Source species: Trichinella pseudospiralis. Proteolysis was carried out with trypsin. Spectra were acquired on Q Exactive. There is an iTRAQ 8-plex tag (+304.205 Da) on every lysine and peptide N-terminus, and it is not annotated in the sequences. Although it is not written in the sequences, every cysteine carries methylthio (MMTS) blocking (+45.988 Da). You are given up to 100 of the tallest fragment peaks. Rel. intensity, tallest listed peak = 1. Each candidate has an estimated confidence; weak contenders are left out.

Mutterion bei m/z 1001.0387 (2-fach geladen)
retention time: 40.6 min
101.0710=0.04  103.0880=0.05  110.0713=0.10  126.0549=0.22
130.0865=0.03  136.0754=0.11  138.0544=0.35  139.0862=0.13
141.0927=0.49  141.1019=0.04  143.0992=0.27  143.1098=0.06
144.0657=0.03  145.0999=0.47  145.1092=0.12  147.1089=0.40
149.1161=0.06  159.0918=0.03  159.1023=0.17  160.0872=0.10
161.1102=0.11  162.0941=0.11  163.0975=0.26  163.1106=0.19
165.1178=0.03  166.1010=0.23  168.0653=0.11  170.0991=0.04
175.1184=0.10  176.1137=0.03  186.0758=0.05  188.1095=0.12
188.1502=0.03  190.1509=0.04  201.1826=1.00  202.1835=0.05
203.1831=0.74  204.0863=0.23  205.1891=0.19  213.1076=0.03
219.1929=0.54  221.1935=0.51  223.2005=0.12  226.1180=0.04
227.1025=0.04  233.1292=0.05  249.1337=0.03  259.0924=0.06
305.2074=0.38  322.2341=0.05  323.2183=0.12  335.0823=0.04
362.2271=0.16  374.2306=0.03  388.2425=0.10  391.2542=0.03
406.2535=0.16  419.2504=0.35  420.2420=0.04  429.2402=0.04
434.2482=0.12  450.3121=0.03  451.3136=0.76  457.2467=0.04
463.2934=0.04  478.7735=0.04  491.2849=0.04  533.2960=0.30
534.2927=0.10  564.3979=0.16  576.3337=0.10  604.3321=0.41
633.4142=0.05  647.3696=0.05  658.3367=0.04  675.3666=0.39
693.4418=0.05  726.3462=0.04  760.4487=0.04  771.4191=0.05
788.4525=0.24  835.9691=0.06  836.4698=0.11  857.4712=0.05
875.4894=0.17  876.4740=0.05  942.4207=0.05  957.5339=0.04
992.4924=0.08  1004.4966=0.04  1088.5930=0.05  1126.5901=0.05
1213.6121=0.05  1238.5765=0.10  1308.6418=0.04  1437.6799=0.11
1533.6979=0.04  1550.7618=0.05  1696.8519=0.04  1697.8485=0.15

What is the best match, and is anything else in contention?
NNAALSVNCAEIK
ID confidence: confident, 99%
Not ruled out: none

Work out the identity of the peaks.
335.0823 is int NCA, 391.2542 is a1, 419.2504 is b1, 451.3136 is y1, 533.2960 is b2, 564.3979 is y2, 576.3337 is a3, 604.3321 is b3, 647.3696 is a4, 658.3367 is b4-NH3, 675.3666 is b4, 693.4418 is y3, 771.4191 is b5-NH3, 788.4525 is b5, 857.4712 is b6-H2O, 875.4894 is b6, 957.5339 is b7-NH3, 1088.5930 is b8, 1126.5901 is y7, 1213.6121 is y8, 1308.6418 is b10, 1437.6799 is b11, 1533.6979 is b12-NH3, 1550.7618 is b12

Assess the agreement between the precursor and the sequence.
The theoretical value, m/z 1001.0395, yields a relative error of -0.8 ppm.

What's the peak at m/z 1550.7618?
m/z 1550.7618, ion b12, the first 12 residues (NNAALSVNCAEI), charge 1+.

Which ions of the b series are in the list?
b1, b2, b3, b4, b5, b6, b8, b10, b11 and b12.

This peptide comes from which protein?
Transforming growth factor-beta-induced protein ig-h3 (TGFBI, A0A0V1DUZ8), residues 252 to 264; it is shared, with other genes numbering 1.